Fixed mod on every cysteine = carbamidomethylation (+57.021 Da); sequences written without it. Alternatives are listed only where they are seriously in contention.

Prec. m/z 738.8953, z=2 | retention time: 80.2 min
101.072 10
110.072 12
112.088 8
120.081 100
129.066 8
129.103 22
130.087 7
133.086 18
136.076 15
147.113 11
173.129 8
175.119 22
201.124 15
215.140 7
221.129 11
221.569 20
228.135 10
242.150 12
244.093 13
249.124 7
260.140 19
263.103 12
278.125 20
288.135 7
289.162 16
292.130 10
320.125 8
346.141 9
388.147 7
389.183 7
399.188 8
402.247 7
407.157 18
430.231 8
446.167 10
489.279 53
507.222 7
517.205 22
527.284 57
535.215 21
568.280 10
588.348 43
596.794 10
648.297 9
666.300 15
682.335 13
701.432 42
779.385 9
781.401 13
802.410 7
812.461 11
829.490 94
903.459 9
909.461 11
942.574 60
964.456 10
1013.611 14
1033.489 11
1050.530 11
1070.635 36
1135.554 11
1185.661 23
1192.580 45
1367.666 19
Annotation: 175.119 [y1 +R]; 289.162 [y3 +GG]; 402.247 [y4 +L]; 489.279 [y5 +S]; 588.348 [y6 +V]; 701.432 [y7 +L]; 829.490 [y8 +Q]; 942.574 [y9 +I]; 1013.611 [y10 +A]; 1070.635 [y11 +G]; 1185.661 [y12 +D]; 292.130 [b3 +SGF]; 407.157 [b4 +D]; 535.215 [b6 +GA]; 648.297 [b7 +I]; 812.461 [y8-NH3]; 446.167 [b5-H2O]; 517.205 [b6-H2O]; 507.222 [a6]; 129.066 [int(GA)]; 173.129 [int(SL-CO)]; 201.124 [int(SL)]; 228.135 [int(LGG)]; 242.150 [int(IQ)]; 244.093 [int(DGA)]; 263.103 [int(FD)]; 320.125 [int(GFD)]; 101.072 [imm. Q]; 112.088 [imm. R-NH3]; 120.081 [imm. F]
Top hit: SGFDGAIQLVSLGGR (firm, 99%)
PTMs: none; Formula: C64H105N19O21; Theoretical neutral mass: 1475.7732 Da; Precursor error: +1.9 ppm; Bonds covered: 11 of 14; Source protein: Agrin (AGRN, O00468); Protein positions: 1786-1800; Taxon: Homo sapiens; Observed mass: 1475.776 Da; Order taken from the database: S1-F3

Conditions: Taxonomy: Homo sapiens. The sample: material: kidney tissue; method: LC-MS/MS, Q Exactive HF. The fragments were produced by HCD.